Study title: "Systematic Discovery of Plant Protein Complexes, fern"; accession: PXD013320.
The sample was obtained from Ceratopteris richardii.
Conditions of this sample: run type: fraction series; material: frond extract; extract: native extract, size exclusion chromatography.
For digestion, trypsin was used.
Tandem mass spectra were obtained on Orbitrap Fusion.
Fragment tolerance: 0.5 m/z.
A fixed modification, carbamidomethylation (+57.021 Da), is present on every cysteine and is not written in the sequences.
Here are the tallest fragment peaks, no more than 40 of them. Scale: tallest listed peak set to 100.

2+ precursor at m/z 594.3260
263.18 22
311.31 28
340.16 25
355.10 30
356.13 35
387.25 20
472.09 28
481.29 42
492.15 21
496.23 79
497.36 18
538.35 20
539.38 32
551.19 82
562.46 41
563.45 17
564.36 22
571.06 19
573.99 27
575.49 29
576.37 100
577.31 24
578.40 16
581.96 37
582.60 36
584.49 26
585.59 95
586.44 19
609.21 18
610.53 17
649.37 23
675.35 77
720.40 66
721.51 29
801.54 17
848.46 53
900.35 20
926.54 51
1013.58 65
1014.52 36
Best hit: (ac)-AILQADM(ox)VIR
Confidence in the match: 0.99
Modified residues: acetylation on the N-terminus and oxidation on M7 | Error: -0.5 ppm | Intensity explained: 36% | Cleavages seen: 7 of 9 | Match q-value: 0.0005 | Protein's organism: Ceratopteris richardii | Precursor neutral mass: 1186.637 Da | Order not fixed by the main ion series: A1-I2, D6-M7
Matched peaks:
b3: 340.16
y3: 387.25
y8²⁺: 481.29
b5: 539.38
precursor-H2O²⁺: 585.59
y5: 649.37
y6: 720.40
y6 iso1: 721.51
b7: 801.54
y7: 848.46
b8: 900.35
b9: 1013.58
b9 iso1: 1014.52